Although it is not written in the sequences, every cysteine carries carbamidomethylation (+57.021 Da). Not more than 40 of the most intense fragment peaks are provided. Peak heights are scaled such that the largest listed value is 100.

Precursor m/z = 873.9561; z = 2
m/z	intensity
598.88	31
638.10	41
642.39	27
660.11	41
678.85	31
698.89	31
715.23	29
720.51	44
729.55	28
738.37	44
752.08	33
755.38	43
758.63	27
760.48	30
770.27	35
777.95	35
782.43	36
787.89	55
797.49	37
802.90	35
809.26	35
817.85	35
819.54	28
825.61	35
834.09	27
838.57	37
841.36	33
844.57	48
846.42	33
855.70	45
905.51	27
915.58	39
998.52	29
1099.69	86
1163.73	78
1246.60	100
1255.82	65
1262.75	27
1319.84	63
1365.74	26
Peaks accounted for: 787.89: y16(2+) | 844.57: y8 | 915.58: y9 | 1163.73: y11 | 1262.75: y12 | 1319.84: y13
Suggested sequence: DGPSAGVTM(+15.99)ATALLSLAR, probability 90%
PTMs: oxidation on M9; Molecular formula: C73H127N21O26S; Theoretical neutral mass: 1745.8982 Da; Error: -0.3 ppm

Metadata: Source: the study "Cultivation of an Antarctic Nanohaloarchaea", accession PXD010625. The sample: run type: fraction series; organism: Candidatus Nanohaloarchaeum antarcticus with Halorubrum lacusprofundi (enrichment co-culture); material: cells (whole cell protein extract); extract: SDS-PAGE gel slice, in-gel trypsin digest; fraction: gel slice 95-175 kDa. Proteins were subjected to digestion with trypsin. The instrument in this experiment was Orbitrap Fusion Lumos. The fragment scans are low resolution (about ±0.5 m/z).